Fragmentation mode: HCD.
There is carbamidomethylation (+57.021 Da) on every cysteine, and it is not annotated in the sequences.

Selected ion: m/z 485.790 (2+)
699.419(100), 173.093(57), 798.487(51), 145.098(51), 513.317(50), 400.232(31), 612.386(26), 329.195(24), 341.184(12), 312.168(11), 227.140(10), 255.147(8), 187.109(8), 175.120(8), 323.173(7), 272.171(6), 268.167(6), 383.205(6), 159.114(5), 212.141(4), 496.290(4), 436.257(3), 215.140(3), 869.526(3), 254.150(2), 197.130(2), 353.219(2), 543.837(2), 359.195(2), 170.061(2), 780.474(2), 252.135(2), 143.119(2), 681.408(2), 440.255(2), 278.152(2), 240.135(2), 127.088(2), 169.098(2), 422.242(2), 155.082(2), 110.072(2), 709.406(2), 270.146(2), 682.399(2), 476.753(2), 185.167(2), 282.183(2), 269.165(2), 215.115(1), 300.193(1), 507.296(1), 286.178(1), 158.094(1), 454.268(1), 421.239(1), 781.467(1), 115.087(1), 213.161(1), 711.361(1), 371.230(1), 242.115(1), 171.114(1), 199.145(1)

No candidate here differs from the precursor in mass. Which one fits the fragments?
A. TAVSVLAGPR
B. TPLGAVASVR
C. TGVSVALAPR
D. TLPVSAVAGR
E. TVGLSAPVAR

TAVSVLAGPR (A).

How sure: 0.99
Explained peaks:
- y1, 175.120
- y2, 272.171
- y3, 329.195
- y4, 400.232
- y5, 513.317
- y6, 612.386
- y7, 699.419
- y8, 798.487
- y9, 869.526
- b2, 173.093
- b4, 359.195
- y1-NH3, 158.094
- y2-NH3, 255.147
- y3-NH3, 312.168
- y4-NH3, 383.205
- y5-NH3, 496.290
- y7-H2O, 681.408
- y7-NH3, 682.399
- y8-H2O, 780.474
- y8-NH3, 781.467
- b2-H2O, 155.082
- b3-H2O, 254.150
- b4-H2O, 341.184
- b5-H2O, 440.255
- a2, 145.098
- internal-AV-CO, 143.119
- internal-VS-CO, 159.114
- internal-VS-H2O, 169.098
- internal-AV, 171.114
- internal-VL-CO, 185.167
- internal-VS, 187.109
- internal-VL, 213.161
- internal-VSV-H2O, 268.167
- internal-SVL-H2O, 282.183
- internal-VSV, 286.178
- internal-SVL, 300.193
- internal-SVLA, 371.230